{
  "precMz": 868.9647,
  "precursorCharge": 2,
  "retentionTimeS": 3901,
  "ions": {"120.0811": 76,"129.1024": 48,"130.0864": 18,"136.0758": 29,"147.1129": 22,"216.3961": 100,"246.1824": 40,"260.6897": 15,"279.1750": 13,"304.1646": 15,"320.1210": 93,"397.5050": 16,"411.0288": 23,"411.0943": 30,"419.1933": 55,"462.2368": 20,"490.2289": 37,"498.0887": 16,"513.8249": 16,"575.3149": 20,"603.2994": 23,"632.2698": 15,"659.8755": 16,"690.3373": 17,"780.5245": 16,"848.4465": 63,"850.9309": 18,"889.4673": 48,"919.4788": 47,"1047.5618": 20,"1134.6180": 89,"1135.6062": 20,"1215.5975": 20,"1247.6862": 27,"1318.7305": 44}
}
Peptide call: DGFVALSKAPDNYIVK
Conf.: very high
Chemical formula: C80H125N19O24
Precursor mass error: +0.2 ppm
Share of listed intensity explained: 70%
Bonds covered: 10 of 15
From protein: ATP-dependent RNA helicase DDX1 (Ddx1, Q91VR5)
Position in protein: 253-268
Order not fixed by the main ion series: D1-F3, P10-N12, Y13-I14
Fragment annotation:
* 120.0811 = imm. F
* 129.1024 = y1-H2O
* 130.0864 = y1-NH3
* 136.0758 = imm. Y
* 147.1129 = y1
* 246.1824 = y2
* 304.1646 = int GFV
* 320.1210 = b3
* 419.1933 = b4
* 462.2368 = a5
* 490.2289 = b5
* 659.8755 = y12^2
* 690.3373 = b7
* 848.4465 = y7
* 889.4673 = b9
* 919.4788 = y8
* 1134.6180 = y10
* 1215.5975 = b12
* 1247.6862 = y11
* 1318.7305 = y12

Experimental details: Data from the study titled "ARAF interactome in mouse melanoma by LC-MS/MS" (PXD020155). The specimen is from Mus musculus. The study asks which proteins bind ARAF in NRAS-mutated mouse melanoma cells. Endogenous ARAF was immunoprecipitated from ARAF-only cells (BRAF and CRAF double knockout, 5 replicates) and from control cells with shRNA knockdown of ARAF (4 replicates). The immune complexes were compared by label-free quantitative LC-MS/MS. Peptides were generated by digestion with trypsin. Precursors were fragmented using HCD; instrument: Q Exactive HF-X.